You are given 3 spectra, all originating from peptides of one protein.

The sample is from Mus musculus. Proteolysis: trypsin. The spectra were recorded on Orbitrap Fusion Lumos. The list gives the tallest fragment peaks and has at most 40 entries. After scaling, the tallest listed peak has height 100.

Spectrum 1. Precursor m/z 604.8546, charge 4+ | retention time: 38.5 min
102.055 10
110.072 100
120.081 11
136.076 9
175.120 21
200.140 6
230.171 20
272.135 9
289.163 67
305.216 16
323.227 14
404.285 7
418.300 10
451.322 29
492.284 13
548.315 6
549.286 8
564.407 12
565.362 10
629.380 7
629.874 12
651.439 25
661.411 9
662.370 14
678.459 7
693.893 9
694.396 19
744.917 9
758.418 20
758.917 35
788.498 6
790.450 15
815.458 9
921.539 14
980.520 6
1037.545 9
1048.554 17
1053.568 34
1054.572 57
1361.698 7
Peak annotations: 451.322 (y1) | 564.407 (y2) | 651.439 (y3) | 788.498 (y4) | 404.285 (b1) | 629.380 (b5(2+)) | 693.893 (b6(2+)) | 758.418 (b7(2+)) | 102.055 (immonium E) | 110.072 (immonium H) | 136.076 (immonium Y) | 305.216 (whole tag) | 758.917 (b7(2+) 13C)
Peptide candidates:
1. (+304.21)-VK(+304.21)EYEEEIHSLK(+304.21) (confidence 99%)

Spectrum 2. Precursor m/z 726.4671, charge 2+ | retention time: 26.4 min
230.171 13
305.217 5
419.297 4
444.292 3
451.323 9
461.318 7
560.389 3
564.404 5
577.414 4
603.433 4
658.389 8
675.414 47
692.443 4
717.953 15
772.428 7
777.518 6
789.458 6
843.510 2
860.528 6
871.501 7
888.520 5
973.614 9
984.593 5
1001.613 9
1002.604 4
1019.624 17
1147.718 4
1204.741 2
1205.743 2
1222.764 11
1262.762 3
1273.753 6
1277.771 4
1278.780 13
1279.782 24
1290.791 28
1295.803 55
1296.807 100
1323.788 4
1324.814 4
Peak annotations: 451.323 (y1) | 564.404 (y2) | 777.518 (y4) | 461.318 (b1) | 560.389 (b2) | 675.414 (b3) | 789.458 (b4) | 888.520 (b5) | 1001.613 (b6) | 973.614 (y6-H2O) | 658.389 (b3-NH3) | 772.428 (b4-NH3) | 871.501 (b5-NH3) | 984.593 (b6-NH3) | 860.528 (a5) | 717.953 (precursor-NH3(2+)) | 305.217 (whole tag)
Peptide candidates:
1. (+304.21)-RVDNVLK(+304.21) (confidence 99%)

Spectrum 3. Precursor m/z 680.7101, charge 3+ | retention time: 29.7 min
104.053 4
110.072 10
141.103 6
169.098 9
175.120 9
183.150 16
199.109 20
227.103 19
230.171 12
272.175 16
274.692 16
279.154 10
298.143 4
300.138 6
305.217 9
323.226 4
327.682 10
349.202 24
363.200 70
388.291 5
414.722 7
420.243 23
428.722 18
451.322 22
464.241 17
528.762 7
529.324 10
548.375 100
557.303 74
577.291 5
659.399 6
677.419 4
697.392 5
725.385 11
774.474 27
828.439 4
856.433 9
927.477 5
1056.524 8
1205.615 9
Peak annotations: 451.322 (y1) | 548.375 (y2) | 274.692 (y2(2+)) | 677.419 (y3) | 774.474 (y4) | 420.243 (b1) | 557.303 (b2) | 279.154 (b2(2+)) | 327.682 (b3(2+)) | 363.200 (b4(2+)) | 856.433 (b5) | 428.722 (b5(2+)) | 927.477 (b6) | 464.241 (b6(2+)) | 1056.524 (b7) | 528.762 (b7(2+)) | 577.291 (b8(2+)) | 828.439 (a5) | 141.103 (int PA-CO) | 169.098 (int PA) | 199.109 (int EP-CO) | 227.103 (int EP) | 298.143 (int AEP) | 300.138 (int PAM) | 104.053 (immonium M) | 110.072 (immonium H) | 305.217 (whole tag)
Peptide candidates:
1. (+304.21)-DHPAMAEPLPEPK(+304.21) (confidence 99%)

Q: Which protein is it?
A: Ras/Rap GTPase-activating protein SynGAP (Syngap1, F6SEU4).

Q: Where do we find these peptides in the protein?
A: RVDNVLK (259-265), VKEYEEEIHSLK (1192-1203), DHPAMAEPLPEPK (1273-1285).

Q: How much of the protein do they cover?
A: Of the 1340 residues in the protein, the peptides cover 32, or 2%.